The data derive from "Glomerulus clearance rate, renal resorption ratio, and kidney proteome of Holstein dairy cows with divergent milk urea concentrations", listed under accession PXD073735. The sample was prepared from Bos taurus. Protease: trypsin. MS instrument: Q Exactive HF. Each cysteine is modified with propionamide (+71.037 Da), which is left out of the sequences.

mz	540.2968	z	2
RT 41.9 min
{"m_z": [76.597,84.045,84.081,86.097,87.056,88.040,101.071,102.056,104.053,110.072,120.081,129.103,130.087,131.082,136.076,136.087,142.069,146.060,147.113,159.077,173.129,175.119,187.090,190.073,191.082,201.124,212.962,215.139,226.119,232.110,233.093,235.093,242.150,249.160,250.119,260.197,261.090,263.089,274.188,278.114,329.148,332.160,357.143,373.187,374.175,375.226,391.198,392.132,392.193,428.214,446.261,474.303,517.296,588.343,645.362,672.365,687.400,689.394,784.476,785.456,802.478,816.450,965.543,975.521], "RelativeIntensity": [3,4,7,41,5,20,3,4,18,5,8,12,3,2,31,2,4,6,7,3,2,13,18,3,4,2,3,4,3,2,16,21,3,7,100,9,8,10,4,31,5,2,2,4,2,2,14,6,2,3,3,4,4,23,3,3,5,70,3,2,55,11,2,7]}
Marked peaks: imm. L/I = 86.10; a1 = 87.06; imm. Y = 136.08; internal SL-CO = 173.13; y1 = 175.12; internal SL = 201.12; internal IT = 215.14; a2 = 250.12; b2-NH3 = 261.09; y2 = 274.19; b2 = 278.11; b3-H2O = 373.19; b3-NH3 = 374.18; b3 = 391.20; y4 = 474.30; y5 = 588.34; y6-NH3 = 672.37; y6 = 689.39; y7-H2O = 784.48; y7-NH3 = 785.46; y7 = 802.48; y8 = 965.54
Possible identities:
* NYITNSLVR - very high, 99%
Modifications: none
Formula: C47H78N14O15
Calculated monoisotopic mass: 1078.5771 Da
Mass error: +1.8 ppm
Bonds covered: 7 of 8
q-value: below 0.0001
Source protein: N-fatty-acyl-amino acid synthase/hydrolase PM20D1 (PM20D1, Q2T9M7)
Residues: 328-336
Observed mass: 1078.579 Da
Likely co-fragmented peptide: MMEVAAADIK (2+), giving y1 = 147.11; y2 = 260.20; b2 = 263.09; y3 = 375.23; b3 = 392.13; y4 = 446.26; y5 = 517.30; y7 = 687.40; y8 = 816.45